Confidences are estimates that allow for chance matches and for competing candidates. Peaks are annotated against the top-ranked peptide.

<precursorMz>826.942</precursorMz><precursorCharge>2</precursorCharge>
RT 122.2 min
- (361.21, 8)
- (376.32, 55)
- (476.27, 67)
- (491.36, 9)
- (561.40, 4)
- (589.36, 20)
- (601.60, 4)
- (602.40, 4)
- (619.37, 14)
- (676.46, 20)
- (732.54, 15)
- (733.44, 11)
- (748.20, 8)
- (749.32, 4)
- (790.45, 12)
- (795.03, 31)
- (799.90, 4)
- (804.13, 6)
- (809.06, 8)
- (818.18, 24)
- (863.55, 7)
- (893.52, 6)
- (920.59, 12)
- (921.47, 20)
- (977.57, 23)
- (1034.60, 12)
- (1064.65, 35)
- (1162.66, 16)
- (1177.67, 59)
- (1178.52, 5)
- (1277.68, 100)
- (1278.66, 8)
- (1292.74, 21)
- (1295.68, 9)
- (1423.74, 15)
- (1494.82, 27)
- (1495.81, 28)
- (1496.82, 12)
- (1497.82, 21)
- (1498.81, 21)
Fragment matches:
- 376.32: y(1)
- 491.36: y(2)
- 619.37: y(3)
- 732.54: y(4)
- 863.55: y(5)
- 920.59: y(6)
- 977.57: y(7)
- 1064.65: y(8)
- 1177.67: y(9)
- 1292.74: y(10)
- 361.21: b(1)
- 476.27: b(2)
- 589.36: b(3)
- 676.46: b(4)
- 733.44: b(5)
- 790.45: b(6)
- 921.47: b(7)
- 1034.60: b(8)
- 1162.66: b(9)
- 1277.68: b(10)
- 601.60: y(3)-18
- 602.40: y(3)-17
- 561.40: a(3)
- 893.52: a(7)
- 818.18: precursor-18^2+
- 1178.52: y(9) M+1
- 1278.66: b(10) M+1
Possible sequences:
- [TMT6plex]-MDLSGGMLQDK[TMT6plex] [99%]
Modified residues: a TMT 6/10/11-plex tag on the N-terminus and a TMT 6/10/11-plex tag on K11 | Molecular formula: C64[13C]8H123N15[15N]2O22S2 | Calculated monoisotopic mass: 1651.8679 Da | Explained intensity: 75% | Cleavages seen: 10 of 10 | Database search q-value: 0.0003 | Organism: Homo sapiens

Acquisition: Organism: Homo sapiens. Proteolysis was carried out with trypsin. Mass spectrometer: Orbitrap Fusion Lumos. Fragmentation method: CID. Fragments were measured at unit resolution, so match them within 0.5 m/z.